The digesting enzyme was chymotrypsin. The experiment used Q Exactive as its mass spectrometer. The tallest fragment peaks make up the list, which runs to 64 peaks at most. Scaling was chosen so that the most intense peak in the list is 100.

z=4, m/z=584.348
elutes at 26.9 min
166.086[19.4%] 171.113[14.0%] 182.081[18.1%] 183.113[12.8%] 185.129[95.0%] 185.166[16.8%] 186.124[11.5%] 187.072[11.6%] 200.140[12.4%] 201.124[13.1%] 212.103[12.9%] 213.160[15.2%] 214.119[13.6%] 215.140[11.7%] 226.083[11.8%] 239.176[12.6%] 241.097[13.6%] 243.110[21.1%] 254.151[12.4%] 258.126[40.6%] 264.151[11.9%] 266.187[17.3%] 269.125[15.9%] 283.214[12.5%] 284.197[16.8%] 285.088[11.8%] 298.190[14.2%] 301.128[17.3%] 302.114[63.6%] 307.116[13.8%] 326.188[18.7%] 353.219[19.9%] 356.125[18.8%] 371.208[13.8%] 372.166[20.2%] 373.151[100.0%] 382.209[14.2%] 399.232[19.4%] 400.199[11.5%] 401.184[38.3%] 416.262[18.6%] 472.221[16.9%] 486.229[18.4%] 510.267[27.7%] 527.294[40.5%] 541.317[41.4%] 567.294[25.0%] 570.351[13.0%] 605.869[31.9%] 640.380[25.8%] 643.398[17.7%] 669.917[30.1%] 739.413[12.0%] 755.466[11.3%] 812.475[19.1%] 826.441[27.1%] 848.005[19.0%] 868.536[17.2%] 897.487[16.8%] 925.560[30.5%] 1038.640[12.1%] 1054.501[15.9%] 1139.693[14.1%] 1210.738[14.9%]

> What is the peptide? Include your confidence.
- KGVNQLADAVKATLGPKGRNAIL: 0.99

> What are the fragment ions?
  643.398 y6
  868.536 y8 +PK
  925.560 y9 +G
  1038.640 y10 +L
  1139.693 y11 +T
  570.351 y11^2+
  1210.738 y12 +A
  605.869 y12^2+
  669.917 y13^2+ +K
  812.475 y16^2+ +DAV
  848.005 y17^2+ +A
  186.124 b2 +KG
  399.232 b4 +VN
  527.294 b5 +Q
  264.151 b5^2+
  640.380 b6 +L
  826.441 b8 +AD
  897.487 b9 +A
  382.209 b4-17
  510.267 b5-17

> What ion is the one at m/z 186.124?
The peak at m/z 186.124 is the ion b2, which here means the first 2 residues (KG), charge 1+.

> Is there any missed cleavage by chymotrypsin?
2: after L6 and L14.

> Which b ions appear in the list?
b2, b4, b5, b6, b8 and b9.